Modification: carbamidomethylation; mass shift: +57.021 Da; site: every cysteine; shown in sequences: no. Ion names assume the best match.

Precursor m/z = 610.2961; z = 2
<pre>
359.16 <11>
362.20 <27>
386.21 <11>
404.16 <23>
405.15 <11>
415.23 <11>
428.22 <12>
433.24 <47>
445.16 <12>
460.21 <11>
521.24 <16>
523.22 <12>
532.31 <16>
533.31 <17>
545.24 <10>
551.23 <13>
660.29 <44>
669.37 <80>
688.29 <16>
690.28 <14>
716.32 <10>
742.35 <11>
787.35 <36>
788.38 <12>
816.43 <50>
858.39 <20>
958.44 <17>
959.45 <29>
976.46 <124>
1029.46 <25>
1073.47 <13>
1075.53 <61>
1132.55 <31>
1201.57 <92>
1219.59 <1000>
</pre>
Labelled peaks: 362.20 is y3+; 404.16 is b4+; 415.23 is y4-H2O+; 433.24 is y4+; 532.31 is y5+; 551.23 is b5+; 660.29 is a6+; 669.37 is y6+; 688.29 is b6+; 787.35 is b7+; 816.43 is y7+; 858.39 is b8+; 959.45 is b9+; 976.46 is y8+; 1073.47 is b10+; 1075.53 is y9+; 1132.55 is y10+; 1219.59 is prec+
Likeliest peptide: SGVCFHVATNK
ID confidence: 99%
Runners-up: none in contention
PTMs: only the fixed ones | Chemical formula: C52H82N16O16S | Calculated monoisotopic mass: 1218.5815 Da

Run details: This sample is of Caulobacter vibrioides NA1000 origin. Recorded for this sample: strain: NA1000; medium: PYE. The protease here was trypsin. What were the spectra measured on? timsTOF Pro.